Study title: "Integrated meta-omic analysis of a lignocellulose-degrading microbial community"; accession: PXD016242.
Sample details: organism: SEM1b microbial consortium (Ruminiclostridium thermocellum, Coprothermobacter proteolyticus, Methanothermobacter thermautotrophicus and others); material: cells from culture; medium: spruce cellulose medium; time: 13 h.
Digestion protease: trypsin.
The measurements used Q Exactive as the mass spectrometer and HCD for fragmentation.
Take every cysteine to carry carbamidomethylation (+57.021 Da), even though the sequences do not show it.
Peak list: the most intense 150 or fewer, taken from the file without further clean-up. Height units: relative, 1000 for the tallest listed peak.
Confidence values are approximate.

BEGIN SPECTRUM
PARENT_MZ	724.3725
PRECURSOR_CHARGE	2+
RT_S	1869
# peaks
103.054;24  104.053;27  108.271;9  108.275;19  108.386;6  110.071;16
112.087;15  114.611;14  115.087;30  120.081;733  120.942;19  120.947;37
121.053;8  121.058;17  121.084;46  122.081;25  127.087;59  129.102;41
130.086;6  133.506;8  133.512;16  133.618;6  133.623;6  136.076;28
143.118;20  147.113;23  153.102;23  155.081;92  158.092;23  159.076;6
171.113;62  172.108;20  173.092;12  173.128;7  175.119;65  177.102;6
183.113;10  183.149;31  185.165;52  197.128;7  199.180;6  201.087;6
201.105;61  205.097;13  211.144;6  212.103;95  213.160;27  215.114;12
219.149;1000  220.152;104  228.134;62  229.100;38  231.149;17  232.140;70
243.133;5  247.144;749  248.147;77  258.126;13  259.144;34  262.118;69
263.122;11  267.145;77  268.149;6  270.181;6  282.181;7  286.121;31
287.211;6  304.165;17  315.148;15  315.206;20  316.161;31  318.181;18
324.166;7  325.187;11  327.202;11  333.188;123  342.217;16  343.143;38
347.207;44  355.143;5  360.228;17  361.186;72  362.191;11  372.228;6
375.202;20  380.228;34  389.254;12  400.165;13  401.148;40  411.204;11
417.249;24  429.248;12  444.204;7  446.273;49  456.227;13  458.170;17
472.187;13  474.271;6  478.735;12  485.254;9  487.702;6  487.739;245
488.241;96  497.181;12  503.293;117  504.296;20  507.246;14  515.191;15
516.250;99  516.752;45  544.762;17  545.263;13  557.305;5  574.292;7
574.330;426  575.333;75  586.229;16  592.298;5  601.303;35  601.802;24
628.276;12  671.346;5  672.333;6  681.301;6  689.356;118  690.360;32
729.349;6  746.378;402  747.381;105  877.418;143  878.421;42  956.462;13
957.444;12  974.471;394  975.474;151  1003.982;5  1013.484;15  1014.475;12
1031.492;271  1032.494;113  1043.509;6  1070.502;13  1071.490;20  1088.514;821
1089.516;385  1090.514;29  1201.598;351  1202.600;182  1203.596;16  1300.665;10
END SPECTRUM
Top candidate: FVIGGPMGDAGLTGR (prob. 99%)
Modifications: none; Molecular formula: C63H102N18O19S; Monoisotopic mass: 1446.7289 Da; Precursor error: +1.0 ppm; Matched intensity: 88%; Bonds covered: 14 of 14; Protein: S-adenosylmethionine synthase (metK, A0A1H2QWW9)
Annotated peaks:
104.053 Imm-M
112.087 Imm-R-17
120.081 Imm-F
127.087 int(GP-28)
143.118 int(IG-28)
155.081 int(GP)
158.092 y1-17
159.076 int(TG)
171.113 int(IG)
175.119 y1
185.165 int(VI-28)
201.105 int(PM-28)
212.103 int(GGP)
213.160 int(VI)
215.114 y2-17
219.149 a2
220.152 a2 M+1
228.134 int(IGG)
229.100 int(PM)
232.140 y2
247.144 b2
248.147 b2 M+1
270.181 int(VIG)
286.121 int(GPM)
316.161 y3-17
325.187 int(IGGP)
327.202 int(VIGG)
333.188 y3
342.217 b3-18
343.143 int(GGPM)
360.228 b3
389.254 a4
401.148 int(PMGD)
417.249 b4
429.248 y4-17
446.273 y4
472.187 int(PMGDA)
474.271 b5
478.735 y10-18(2+)
487.739 y10(2+)
488.241 y10(2+) M+1
503.293 y5
504.296 y5 M+1
507.246 y11-18(2+)
516.250 y11(2+)
516.752 y11(2+) M+1
544.762 y12(2+)
545.263 y12(2+) M+1
557.305 y6-17
574.330 y6
575.333 y6 M+1
592.298 y13-18(2+)
601.303 y13(2+)
601.802 y13(2+) M+1
671.346 y7-18
672.333 y7-17
689.356 y7
690.360 y7 M+1
729.349 y8-17
746.378 y8
747.381 y8 M+1
877.418 y9
878.421 y9 M+1
956.462 y10-18
957.444 y10-17
974.471 y10
975.474 y10 M+1
1013.484 y11-18
1031.492 y11
1032.494 y11 M+1
1070.502 y12-18
1071.490 y12-17
1088.514 y12
1089.516 y12 M+1
1090.514 y12 M+2
1201.598 y13
1202.600 y13 M+1
1203.596 y13 M+2
1300.665 y14